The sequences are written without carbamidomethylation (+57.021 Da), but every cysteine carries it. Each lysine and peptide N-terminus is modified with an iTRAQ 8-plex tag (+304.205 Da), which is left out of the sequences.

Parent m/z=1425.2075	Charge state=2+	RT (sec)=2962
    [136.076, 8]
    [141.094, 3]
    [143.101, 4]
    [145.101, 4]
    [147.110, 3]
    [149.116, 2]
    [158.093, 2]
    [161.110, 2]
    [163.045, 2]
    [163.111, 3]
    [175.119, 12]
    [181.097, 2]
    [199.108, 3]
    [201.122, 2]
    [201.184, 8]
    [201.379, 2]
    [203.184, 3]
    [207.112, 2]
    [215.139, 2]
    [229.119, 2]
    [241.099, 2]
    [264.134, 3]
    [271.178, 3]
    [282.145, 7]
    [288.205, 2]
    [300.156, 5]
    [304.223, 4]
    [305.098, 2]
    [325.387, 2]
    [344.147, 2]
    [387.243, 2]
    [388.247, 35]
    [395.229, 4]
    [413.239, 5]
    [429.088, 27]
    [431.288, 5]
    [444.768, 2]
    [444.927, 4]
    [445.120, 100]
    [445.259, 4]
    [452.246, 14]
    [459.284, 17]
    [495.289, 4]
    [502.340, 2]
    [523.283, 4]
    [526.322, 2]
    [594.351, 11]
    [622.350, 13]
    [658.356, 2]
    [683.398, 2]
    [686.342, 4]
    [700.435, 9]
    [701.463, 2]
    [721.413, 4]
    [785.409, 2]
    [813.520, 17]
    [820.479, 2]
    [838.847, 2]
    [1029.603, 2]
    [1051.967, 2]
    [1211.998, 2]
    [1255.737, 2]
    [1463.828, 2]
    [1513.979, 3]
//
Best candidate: M(ox)AYVVDLDDEYADTDIPTTLIR (highly likely)
Mods: oxidation on M1; Calculated mass: 2848.3995 Da; Precursor error: +0.3 ppm; Share of listed intensity explained: 36%; Cleavages seen: 10 of 21; Residues the ladder does not order: V5-D13, T14-D15, P17-T18, T19-L20
Fragment matches: y7 at 813.520, b2-CH4SO at 459.284, b1 at 452.246, b3-CH4SO at 622.350, y1 at 175.119, y6 at 700.435, imm Y at 136.076, int(PTT-H2O) at 282.145, int(PTT) at 300.156, int(IPTT) at 413.239, b2 at 523.283, a2 at 495.289, b4-CH4SO at 721.413, b3 at 686.342, y2-NH3 at 271.178, y1-NH3 at 158.093, y4 at 502.340, int(DLD) at 344.147, int(PTTLI) at 526.322, y2 at 288.205, y6-NH3 at 683.398, y9 at 1029.603, b4 at 785.409, a3 at 658.356, b5-CH4SO at 820.479

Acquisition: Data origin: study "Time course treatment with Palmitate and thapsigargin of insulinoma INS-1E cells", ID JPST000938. The sample material stems from Rattus rattus. The sample: material: INS-1E insulinoma cells; strain: INS-1E. Digest: trypsin. Instrument used: LTQ Orbitrap Velos. Fragmentation used: HCD.